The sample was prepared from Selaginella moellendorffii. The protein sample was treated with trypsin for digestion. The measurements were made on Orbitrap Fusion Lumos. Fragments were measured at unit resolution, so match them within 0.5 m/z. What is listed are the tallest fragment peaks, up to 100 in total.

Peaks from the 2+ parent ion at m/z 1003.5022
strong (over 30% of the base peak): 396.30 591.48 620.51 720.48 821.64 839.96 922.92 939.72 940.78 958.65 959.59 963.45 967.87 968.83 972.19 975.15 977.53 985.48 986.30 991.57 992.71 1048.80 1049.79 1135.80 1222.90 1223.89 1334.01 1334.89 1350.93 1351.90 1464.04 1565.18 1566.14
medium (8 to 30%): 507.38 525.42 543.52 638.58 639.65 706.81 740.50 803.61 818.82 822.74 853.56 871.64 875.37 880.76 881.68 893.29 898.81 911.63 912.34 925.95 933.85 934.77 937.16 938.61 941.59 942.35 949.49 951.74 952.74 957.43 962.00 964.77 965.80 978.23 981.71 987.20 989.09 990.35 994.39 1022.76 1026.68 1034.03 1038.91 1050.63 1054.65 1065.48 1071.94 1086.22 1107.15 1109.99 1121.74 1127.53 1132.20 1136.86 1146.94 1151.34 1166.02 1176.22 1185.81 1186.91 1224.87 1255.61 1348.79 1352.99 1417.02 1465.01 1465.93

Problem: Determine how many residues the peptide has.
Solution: The peptide has 19 residues.

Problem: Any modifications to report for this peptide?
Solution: The answer is no.

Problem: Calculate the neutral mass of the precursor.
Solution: Mass (neutral) 2004.990 Da, computed as (m/z − 1.00728) × 2.

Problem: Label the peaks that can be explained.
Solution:
591.48 → y5+
720.48 → y6+
821.64 → y7+
934.77 → y8+
991.57 → y9+
1048.80 → y10+
1135.80 → y11+
1222.90 → y12+
1350.93 → y13+
1464.04 → y14+
1565.18 → y15+
875.37 → y17++
543.52 → b5+
871.64 → b8+
958.65 → b9+
1185.81 → b12+
803.61 → y7-H2O+
525.42 → b5-H2O+
638.58 → b6-H2O+
853.56 → b8-H2O+
822.74 → y7+ isotope
959.59 → b9+ isotope
992.71 → y9+ isotope
1049.79 → y10+ isotope
1136.86 → y11+ isotope
1186.91 → b12+ isotope
1223.89 → y12+ isotope
1351.90 → y13+ isotope
1465.01 → y14+ isotope
1566.14 → y15+ isotope

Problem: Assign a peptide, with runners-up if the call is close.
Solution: EQAITIQSSGGLTESDIEK
Assignment confidence: very high

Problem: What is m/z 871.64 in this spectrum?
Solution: m/z 871.64 is due to b8+, that is, the first 8 residues (EQAITIQS), charge 1+.

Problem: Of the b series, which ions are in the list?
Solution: b5, b8, b9 and b12.

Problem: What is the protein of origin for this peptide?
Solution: Uncharacterized protein (SELMODRAFT_176842, D8S4L9), residues 501 to 519 (other genes whose proteins hold it: 1).